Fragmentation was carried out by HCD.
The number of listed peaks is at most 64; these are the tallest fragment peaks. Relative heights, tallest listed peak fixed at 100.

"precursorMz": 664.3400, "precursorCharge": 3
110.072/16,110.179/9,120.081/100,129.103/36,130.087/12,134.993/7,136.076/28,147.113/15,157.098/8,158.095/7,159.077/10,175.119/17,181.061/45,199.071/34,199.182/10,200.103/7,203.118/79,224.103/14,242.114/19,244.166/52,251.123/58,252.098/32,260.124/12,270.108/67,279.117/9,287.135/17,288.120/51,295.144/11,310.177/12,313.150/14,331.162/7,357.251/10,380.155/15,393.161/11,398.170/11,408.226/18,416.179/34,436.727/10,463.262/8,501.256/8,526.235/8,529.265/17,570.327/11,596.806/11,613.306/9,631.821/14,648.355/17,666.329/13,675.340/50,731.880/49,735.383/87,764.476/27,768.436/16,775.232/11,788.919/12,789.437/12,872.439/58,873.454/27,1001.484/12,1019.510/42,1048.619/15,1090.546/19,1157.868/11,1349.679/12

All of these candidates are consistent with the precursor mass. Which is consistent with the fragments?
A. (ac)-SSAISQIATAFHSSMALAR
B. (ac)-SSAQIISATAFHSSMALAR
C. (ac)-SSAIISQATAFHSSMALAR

Best fit: B
In terms of matched b and y ions, the counts are 9 for A, 14 for B and 9 for C.

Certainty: near certain
Identified fragments: imm F 120.081, y7 735.383, b3-H2O 270.108, y8 872.439, b3 288.120, y13(2+) 675.340, y14(2+) 731.880, y9 1019.510, b2-H2O 199.071, b4 416.179, y10 1090.546, b5 529.265, y1 175.119, internal-SAQ 287.135, y6 648.355, imm H 110.072, y12(2+) 631.821, y13-H2O(2+) 666.329, a3 260.124, y13 1349.679, b4-H2O 398.170, y8(2+) 436.727, internal-SA 159.077, y9-H2O(2+) 501.256, internal-SATA 331.162, y1-NH3 158.095, internal-AQ 200.103